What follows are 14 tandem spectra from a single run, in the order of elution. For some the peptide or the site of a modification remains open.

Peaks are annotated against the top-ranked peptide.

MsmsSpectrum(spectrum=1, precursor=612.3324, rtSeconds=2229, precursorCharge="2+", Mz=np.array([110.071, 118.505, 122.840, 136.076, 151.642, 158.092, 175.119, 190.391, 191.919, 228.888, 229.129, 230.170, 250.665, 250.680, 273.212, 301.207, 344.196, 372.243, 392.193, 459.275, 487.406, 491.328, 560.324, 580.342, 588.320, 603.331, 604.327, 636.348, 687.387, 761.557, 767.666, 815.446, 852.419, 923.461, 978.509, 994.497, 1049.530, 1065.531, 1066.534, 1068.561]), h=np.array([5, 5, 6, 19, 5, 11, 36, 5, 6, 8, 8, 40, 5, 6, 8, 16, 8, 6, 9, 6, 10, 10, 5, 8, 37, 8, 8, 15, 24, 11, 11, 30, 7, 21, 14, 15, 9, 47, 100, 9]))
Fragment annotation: 175.12 (y1); 636.35 (y5); 852.42 (y7); 923.46 (y8); 301.21 (b1); 372.24 (b2); 459.28 (b3); 588.32 (b4); 687.39 (b5); 815.45 (b6); 978.51 (b7); 158.09 (y1-NH3); 229.13 (y2-NH3); 392.19 (y3-NH3); 273.21 (a1); 560.32 (a4); 603.33 (precursor-H2O++); 136.08 (immonium Y); 230.17 (whole tag)
First choice: [+229.1629]-AASEVQYAR
Estimated confidence: very strong
Stretches of unproven order: none

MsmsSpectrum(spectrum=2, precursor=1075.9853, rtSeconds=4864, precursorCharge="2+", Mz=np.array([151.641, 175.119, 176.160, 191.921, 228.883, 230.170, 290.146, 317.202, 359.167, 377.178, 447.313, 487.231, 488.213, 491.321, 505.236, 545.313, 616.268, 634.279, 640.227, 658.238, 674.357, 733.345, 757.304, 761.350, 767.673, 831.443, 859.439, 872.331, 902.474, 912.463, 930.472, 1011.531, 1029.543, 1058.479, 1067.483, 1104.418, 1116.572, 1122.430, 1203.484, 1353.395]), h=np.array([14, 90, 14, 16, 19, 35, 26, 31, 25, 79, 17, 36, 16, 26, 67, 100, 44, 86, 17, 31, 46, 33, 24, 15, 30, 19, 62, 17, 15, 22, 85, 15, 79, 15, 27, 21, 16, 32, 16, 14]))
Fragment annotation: 175.12 (y1); 290.15 (y2); 377.18 (y3); 505.24 (y4); 634.28 (y5); 733.35 (y6); 872.33 (y7); 1122.43 (y9); 317.20 (b1); 545.31 (b3); 674.36 (b4); 859.44 (b6); 930.47 (b7); 1029.54 (b8); 1116.57 (b9); 359.17 (y3-H2O); 488.21 (y4-NH3); 616.27 (y5-H2O); 1104.42 (y9-H2O); 1203.48 (y10-H2O); 912.46 (b7-H2O); 1011.53 (b8-H2O); 831.44 (a6); 902.47 (a7); 230.17 (whole tag)
First choice: [+229.1629]-SLDEGQAVSYDVEQSDR + an aluminium ion in place of three protons (+23.958 Da) (site open)
Estimated confidence: strong
Protein: Cold-shock protein (BWR10_02770, A0A0D6UDG8) | Protein's organism: Lacticaseibacillus rhamnosus

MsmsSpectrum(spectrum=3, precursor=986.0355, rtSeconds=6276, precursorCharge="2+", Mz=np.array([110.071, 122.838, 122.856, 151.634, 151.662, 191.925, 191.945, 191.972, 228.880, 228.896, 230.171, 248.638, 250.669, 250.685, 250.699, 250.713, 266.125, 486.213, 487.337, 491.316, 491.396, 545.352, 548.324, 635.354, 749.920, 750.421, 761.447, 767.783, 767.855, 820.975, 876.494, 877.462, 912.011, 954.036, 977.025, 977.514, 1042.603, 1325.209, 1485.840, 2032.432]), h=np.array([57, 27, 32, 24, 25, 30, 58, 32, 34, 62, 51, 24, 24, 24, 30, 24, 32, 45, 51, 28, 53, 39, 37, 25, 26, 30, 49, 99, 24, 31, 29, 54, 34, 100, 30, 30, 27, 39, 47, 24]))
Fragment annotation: 486.21 (y4); 545.35 (b3); 1042.60 (b8); 1485.84 (b13); 977.03 (precursor-H2O++); 977.51 (precursor-NH3++); 110.07 (immonium H); 230.17 (whole tag)
First choice: [+229.1629]-TTLVNNLGSGTVVHQAM
Estimated confidence: very weak

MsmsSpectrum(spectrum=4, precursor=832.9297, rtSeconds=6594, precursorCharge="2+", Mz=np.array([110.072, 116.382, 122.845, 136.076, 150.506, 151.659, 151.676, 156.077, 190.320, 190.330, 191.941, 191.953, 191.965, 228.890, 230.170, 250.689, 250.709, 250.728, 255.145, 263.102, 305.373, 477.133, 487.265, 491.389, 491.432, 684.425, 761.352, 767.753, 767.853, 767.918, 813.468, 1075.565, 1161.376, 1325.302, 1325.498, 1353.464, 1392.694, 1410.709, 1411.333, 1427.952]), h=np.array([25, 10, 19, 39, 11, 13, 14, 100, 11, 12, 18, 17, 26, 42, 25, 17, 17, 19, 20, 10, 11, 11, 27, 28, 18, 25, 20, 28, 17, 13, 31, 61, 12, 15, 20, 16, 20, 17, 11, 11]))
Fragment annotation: 156.08 (y1); 255.15 (y2); 684.43 (b5); 813.47 (b6); 1075.57 (b8); 1410.71 (b11); 1392.69 (b11-H2O); 110.07 (immonium H); 136.08 (immonium Y); 230.17 (whole tag)
First choice: [+229.1629]-IGQGVEFDYATVH
Estimated confidence: moderate

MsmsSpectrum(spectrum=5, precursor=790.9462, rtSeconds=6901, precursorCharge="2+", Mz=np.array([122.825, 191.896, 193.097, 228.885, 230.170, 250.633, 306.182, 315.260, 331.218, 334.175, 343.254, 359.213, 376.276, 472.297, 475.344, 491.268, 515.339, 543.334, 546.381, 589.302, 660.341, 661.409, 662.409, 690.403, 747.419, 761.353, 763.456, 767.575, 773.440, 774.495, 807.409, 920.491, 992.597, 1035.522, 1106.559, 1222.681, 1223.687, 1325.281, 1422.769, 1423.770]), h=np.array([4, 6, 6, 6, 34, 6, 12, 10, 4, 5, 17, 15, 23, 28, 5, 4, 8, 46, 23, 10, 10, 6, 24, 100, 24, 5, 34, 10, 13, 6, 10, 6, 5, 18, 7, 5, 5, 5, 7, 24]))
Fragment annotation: 376.28 (y1); 475.34 (y2); 546.38 (y3); 661.41 (y4); 774.50 (y5); 992.60 (y7); 1222.68 (y9); 359.21 (b1); 589.30 (b3); 660.34 (b4); 807.41 (b5); 920.49 (b6); 1035.52 (b7); 1106.56 (b8); 331.22 (a1); 230.17 (whole tag); 1223.69 (y9 13C)
First choice: [+229.1629]-ETQ[+0.9840]AFLDAVK[+229.1629]
Estimated confidence: strong
Protein: Triosephosphate isomerase (tpiA, A0A0J6UPB2) | Protein's organism: Lacticaseibacillus rhamnosus | Stretches of unproven order: T2-Q3

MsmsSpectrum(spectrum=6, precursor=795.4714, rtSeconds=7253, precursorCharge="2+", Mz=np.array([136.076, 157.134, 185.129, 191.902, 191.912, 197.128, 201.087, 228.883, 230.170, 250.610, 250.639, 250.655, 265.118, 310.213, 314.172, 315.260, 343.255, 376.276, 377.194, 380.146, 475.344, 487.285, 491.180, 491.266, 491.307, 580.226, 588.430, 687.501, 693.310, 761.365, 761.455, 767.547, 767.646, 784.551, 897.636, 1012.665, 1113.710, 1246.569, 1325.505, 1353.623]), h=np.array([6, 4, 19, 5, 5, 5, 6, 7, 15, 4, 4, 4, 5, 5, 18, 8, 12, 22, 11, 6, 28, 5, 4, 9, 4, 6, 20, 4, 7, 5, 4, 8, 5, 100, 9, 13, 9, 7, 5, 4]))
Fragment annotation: 376.28 (y1); 475.34 (y2); 588.43 (y3); 687.50 (y4); 784.55 (y5); 897.64 (y6); 1012.67 (y7); 1113.71 (y8); 185.13 (b2); 314.17 (b3); 693.31 (b6); 157.13 (a2); 197.13 (int. PV); 201.09 (int. AE); 265.12 (int. YT); 310.21 (int. LPV); 380.15 (int. YTD); 136.08 (immonium Y); 230.17 (whole tag)
First choice: IAEYTDLPVIVK[+229.1629]
Estimated confidence: very strong
Stretches of unproven order: I1-A2

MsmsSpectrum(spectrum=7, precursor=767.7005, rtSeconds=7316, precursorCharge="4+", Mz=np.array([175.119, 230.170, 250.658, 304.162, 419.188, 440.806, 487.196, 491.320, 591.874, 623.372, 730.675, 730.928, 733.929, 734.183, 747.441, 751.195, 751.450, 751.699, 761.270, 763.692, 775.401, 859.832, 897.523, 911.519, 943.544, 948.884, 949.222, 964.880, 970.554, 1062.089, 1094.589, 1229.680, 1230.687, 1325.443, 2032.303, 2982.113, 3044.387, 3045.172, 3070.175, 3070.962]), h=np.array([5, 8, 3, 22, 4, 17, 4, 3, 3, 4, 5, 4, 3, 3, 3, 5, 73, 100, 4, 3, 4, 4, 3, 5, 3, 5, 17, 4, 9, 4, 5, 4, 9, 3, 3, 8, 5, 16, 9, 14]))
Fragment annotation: 440.81 (y3++); 911.52 (y12++); 859.83 (y18+++); 897.52 (y19+++); 623.37 (b8++); 751.45 (precursor-CH4SO++++); 230.17 (whole tag); 751.70 (precursor-CH4SO++++ 13C)
First choice: [+229.1629]-M[+15.9949]LAAAANK[+229.1629]PADETTIVDFK[+229.1629]K[+229.1629] selected as M+1
Estimated confidence: weak

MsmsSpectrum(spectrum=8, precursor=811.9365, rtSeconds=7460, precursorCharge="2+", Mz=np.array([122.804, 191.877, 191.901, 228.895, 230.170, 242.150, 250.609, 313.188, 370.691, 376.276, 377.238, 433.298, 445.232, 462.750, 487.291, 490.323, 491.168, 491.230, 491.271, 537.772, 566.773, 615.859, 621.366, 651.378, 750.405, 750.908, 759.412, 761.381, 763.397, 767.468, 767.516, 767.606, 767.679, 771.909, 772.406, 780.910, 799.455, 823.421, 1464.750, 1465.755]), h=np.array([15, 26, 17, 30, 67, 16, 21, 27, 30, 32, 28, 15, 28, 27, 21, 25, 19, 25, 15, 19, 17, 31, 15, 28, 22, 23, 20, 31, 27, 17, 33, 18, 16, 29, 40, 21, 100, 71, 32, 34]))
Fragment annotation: 376.28 (y1); 799.46 (y4); 377.24 (b1); 490.32 (b2); 621.37 (b3); 823.42 (b5); 230.17 (whole tag)
First choice: [+229.1629]-FLMSDPYYK[+229.1629] selected as M+1
Estimated confidence: very strong
Stretches of unproven order: S4-D5, P6-Y8

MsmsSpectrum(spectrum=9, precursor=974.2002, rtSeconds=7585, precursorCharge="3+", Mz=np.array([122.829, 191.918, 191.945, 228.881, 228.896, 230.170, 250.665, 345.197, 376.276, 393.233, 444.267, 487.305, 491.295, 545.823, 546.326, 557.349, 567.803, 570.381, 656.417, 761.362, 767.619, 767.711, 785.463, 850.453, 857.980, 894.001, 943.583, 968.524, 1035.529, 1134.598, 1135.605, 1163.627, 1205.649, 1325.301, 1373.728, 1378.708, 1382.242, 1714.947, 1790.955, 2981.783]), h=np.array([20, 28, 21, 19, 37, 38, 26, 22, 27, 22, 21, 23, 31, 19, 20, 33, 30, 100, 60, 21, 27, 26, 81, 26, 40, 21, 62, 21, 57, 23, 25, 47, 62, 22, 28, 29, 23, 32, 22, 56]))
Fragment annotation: 545.82 (y8++); 857.98 (y14++); 393.23 (b1); 850.45 (b5); 1035.53 (b7); 1134.60 (b8); 1205.65 (b9); 1373.73 (b11); 230.17 (whole tag); 546.33 (y8++ 13C); 1135.61 (b8 13C)
First choice: [+229.1629]-YQTLDANVAPALVEDTAASDLK[+229.1629]R selected as M+1
Estimated confidence: strong
Protein: DNA mismatch repair protein MutL (mutL, A0AB74ICD7) | Protein's organism: Lacticaseibacillus rhamnosus | Stretches of unproven order: Q2-D5, A6-N7, P10-A11, L12-D15, T16-R23

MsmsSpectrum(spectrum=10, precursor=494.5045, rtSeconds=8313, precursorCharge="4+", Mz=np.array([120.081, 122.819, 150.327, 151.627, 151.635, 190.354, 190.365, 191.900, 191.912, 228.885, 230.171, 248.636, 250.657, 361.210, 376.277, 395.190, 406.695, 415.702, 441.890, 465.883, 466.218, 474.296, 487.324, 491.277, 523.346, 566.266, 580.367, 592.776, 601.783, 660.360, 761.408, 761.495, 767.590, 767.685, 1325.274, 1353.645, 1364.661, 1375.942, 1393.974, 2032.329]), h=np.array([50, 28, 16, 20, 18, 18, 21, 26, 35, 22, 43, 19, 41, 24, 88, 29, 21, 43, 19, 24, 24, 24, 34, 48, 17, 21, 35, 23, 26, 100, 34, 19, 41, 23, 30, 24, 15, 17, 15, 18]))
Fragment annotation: 376.28 (y1); 523.35 (y2); 580.37 (y3); 566.27 (y8++); 601.78 (y9++); 361.21 (b1); 474.30 (b2); 660.36 (b4); 592.78 (y9-H2O++); 120.08 (immonium F); 230.17 (whole tag)
First choice: [+229.1629]-MLADLAVSDPDGFK[+229.1629] with a calcium ion in place of two protons (+37.947 Da) (unlocalised)
Estimated confidence: strong
Protein: Large ribosomal subunit protein bL20 (rplT, A0A0E3CQW6) | Protein's organism: Lacticaseibacillus rhamnosus

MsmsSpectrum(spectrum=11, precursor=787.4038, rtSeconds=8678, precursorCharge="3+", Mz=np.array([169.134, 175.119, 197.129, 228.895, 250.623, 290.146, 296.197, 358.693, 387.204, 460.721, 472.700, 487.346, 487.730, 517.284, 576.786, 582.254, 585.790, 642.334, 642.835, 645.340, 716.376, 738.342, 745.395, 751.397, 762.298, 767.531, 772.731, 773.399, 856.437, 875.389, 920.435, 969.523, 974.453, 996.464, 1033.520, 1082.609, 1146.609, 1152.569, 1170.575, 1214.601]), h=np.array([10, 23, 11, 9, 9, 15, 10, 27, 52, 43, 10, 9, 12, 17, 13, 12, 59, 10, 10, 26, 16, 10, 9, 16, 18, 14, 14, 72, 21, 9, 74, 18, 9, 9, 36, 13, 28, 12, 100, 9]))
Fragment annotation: 175.12 (y1); 290.15 (y2); 1214.60 (y10); 517.28 (b3); 645.34 (b4); 716.38 (b5); 773.40 (b6); 920.44 (b7); 1033.52 (b8); 1146.61 (b9); 856.44 (b7-CH4SO); 969.52 (b8-CH4SO); 1082.61 (b9-CH4SO); 296.20 (int. PVV)
First choice: [+229.1629]-TADQAGM[+15.9949]IIPVVITVYEDR plus an aluminium ion in place of three protons (+23.958 Da), site not determined
Estimated confidence: strong
Protein: Large ribosomal subunit protein uL11 (rplK, A0A0D6U4B9) | Protein's organism: Lacticaseibacillus rhamnosus

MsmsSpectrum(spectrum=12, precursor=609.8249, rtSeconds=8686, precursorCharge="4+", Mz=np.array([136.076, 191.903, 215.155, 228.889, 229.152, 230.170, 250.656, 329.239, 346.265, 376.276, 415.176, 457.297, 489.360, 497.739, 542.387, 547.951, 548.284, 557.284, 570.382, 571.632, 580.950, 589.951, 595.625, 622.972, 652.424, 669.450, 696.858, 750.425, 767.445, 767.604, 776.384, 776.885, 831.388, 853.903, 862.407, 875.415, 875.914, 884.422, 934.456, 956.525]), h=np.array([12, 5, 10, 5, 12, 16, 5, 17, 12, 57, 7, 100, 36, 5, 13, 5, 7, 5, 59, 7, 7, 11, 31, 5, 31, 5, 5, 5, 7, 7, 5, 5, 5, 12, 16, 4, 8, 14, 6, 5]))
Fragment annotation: 376.28 (y1); 489.36 (y2); 652.42 (y3); 767.45 (y4); 884.42 (y13++); 329.24 (b1); 457.30 (b2); 570.38 (b3); 669.45 (b4); 750.43 (y4-NH3); 875.42 (y13-H2O++); 875.91 (y13-NH3++); 542.39 (a3); 136.08 (immonium Y); 230.17 (whole tag)
First choice: [+229.1629]-VQIVGDDLFVTNTDYLK[+229.1629] plus a calcium ion in place of two protons (+37.947 Da), site not determined
Estimated confidence: strong
Protein: Enolase (eno, A0A171JAF8) | Protein's organism: Lacticaseibacillus rhamnosus

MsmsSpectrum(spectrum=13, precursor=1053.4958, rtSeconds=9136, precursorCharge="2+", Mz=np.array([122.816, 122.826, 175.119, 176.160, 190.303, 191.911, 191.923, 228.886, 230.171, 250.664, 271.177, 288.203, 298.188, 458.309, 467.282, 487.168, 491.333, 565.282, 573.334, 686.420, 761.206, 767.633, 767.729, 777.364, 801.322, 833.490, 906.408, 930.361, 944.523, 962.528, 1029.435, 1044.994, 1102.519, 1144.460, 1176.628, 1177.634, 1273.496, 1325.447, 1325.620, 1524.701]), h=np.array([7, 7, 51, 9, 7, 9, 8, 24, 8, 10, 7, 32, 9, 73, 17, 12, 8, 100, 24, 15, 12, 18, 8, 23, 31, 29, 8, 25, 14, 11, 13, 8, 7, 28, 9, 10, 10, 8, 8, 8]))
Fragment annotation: 175.12 (y1); 288.20 (y2); 458.31 (y4); 573.33 (y5); 686.42 (y6); 833.49 (y7); 962.53 (y8); 1176.63 (y10); 565.28 (b3); 801.32 (b5); 930.36 (b6); 1029.44 (b7); 1144.46 (b8); 1273.50 (b9); 271.18 (y2-NH3); 944.52 (y8-H2O); 230.17 (whole tag); 1177.63 (y10 13C)
First choice: [+229.1629]-GYDPDEVDEFLDGIIR with an aluminium ion in place of three protons (+23.958 Da) (unlocalised)
Estimated confidence: strong
Protein: Cell cycle protein GpsB (gpsB, A0A0E3CN75) | Protein's organism: Lacticaseibacillus rhamnosus

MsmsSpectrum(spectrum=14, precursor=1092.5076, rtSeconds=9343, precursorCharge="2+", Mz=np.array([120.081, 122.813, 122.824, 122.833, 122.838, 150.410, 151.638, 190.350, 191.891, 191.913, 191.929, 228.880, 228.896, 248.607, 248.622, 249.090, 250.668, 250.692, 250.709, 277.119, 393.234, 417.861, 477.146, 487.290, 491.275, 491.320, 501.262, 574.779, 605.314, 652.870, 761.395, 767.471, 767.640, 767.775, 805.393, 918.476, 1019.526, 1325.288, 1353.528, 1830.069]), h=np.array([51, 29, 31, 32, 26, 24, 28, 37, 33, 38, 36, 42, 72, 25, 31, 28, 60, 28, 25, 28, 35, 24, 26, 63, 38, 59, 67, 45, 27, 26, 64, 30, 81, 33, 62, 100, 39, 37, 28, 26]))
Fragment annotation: 393.23 (b1); 605.31 (b3); 805.39 (b5); 918.48 (b6); 1019.53 (b7); 120.08 (immonium F)
First choice: [+229.1629]-YPDAEITM[+15.9949]FEAGDFVSF
Estimated confidence: moderate

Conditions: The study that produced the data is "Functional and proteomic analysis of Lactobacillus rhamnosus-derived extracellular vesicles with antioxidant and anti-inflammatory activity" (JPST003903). In terms of species, the sample is from Lacticaseibacillus rhamnosus. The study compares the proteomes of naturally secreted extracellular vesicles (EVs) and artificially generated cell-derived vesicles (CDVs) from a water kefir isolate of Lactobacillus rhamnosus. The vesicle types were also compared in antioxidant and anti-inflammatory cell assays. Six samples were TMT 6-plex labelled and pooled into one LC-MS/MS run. Sample details: strain: BS-Pro-8 (KCTC 15876BP); material: bacterial vesicles (extracellular vesicles and cell-derived vesicles, pooled); method: TMT 6-plex, nano-LC C18, Orbitrap Exploris 480; tmt channels: extracellular vesicles and cell-derived vesicles. The digest was prepared with trypsin. The data were collected using HCD fragmentation.